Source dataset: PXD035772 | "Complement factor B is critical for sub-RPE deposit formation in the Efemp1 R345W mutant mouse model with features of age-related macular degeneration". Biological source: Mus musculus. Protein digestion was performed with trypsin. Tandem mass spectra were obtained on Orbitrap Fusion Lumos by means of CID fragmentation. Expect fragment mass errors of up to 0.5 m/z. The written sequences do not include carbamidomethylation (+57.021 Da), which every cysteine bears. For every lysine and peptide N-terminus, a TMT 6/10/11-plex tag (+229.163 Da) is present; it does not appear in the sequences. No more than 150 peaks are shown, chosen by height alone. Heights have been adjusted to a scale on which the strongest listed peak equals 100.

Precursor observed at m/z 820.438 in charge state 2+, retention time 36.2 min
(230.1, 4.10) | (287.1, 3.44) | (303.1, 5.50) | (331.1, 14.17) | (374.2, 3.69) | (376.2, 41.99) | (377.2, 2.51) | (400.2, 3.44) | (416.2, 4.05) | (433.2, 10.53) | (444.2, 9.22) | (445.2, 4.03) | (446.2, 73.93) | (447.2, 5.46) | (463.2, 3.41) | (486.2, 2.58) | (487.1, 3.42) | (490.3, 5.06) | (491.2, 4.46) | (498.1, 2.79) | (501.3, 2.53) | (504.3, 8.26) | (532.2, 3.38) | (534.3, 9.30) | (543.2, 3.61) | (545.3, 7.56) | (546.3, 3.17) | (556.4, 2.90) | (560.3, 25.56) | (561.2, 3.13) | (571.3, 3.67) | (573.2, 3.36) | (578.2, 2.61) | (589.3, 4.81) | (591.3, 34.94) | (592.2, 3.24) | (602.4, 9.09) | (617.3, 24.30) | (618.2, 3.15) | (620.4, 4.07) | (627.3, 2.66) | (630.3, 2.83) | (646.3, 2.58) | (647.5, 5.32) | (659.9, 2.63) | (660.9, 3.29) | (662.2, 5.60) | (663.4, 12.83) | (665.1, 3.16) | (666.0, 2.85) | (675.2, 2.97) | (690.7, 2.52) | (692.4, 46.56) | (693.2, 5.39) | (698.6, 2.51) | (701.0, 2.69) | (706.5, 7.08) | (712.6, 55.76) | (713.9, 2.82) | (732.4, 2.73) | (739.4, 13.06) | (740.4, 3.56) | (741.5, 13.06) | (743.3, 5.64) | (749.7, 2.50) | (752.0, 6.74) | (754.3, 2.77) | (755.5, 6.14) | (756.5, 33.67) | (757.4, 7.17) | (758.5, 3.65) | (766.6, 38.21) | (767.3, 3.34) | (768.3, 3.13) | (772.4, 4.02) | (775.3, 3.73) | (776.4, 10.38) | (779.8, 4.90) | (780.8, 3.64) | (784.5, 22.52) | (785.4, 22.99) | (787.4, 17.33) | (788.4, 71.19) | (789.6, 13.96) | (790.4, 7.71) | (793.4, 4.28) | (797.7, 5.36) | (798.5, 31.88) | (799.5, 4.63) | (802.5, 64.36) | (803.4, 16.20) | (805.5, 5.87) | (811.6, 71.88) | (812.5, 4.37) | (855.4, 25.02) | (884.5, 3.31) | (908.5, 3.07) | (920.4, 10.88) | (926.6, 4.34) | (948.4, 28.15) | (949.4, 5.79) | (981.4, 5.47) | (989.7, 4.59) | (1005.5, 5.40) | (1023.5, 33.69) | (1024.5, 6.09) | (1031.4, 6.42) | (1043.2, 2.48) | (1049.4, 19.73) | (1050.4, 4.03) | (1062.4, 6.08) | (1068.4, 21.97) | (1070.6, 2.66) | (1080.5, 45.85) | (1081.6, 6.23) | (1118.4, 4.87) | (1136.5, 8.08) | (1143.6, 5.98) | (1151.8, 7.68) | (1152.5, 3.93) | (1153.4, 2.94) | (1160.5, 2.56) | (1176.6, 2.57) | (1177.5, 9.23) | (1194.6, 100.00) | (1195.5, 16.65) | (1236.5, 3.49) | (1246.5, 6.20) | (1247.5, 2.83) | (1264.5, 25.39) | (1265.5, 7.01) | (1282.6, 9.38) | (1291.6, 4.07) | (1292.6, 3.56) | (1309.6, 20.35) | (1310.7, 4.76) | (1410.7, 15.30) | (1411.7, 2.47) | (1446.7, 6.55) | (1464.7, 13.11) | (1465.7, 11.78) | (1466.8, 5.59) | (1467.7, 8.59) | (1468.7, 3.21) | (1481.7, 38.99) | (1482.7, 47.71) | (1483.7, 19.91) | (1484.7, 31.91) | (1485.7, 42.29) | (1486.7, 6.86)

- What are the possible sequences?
    TDNGPAYTSQK [0.99]

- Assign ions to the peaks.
  376.2: y(1); 504.3: y(2); 591.3: y(3); 692.4: y(4); 855.4: y(5); 926.6: y(6); 1023.5: y(7); 1080.5: y(8); 1194.6: y(9); 1309.6: y(10); 331.1: b(1); 446.2: b(2); 560.3: b(3); 617.3: b(4); 785.4: b(6); 948.4: b(7); 1049.4: b(8); 1136.5: b(9); 1264.5: b(10); 908.5: y(6)-H2O; 1005.5: y(7)-H2O; 1176.6: y(9)-H2O; 1177.5: y(9)-NH3; 1291.6: y(10)-H2O; 543.2: b(3)-NH3; 767.3: b(6)-H2O; 1031.4: b(8)-H2O; 1246.5: b(10)-H2O; 303.1: a(1); 532.2: a(3); 920.4: a(7); 811.6: prec-H2O^2; 377.2: y(1)+i; 447.2: b(2)+i; 561.2: b(3)+i; 592.2: y(3)+i; 618.2: b(4)+i; 693.2: y(4)+i; 949.4: b(7)+i; 1024.5: y(7)+i; 1050.4: b(8)+i; 1081.6: y(8)+i; 1195.5: y(9)+i; 1265.5: b(10)+i; 1310.7: y(10)+i

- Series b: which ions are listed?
  b1, b2, b3, b4, b6, b7, b8, b9 and b10.

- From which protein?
  IgE-binding protein (Iap, P03975), residues 440 to 450 (other genes whose proteins hold it: 7).

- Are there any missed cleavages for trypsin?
  No.

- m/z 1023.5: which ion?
  mz=1023.5; ion=y(7); description=the last 7 residues (PAYTSQK), charge 1+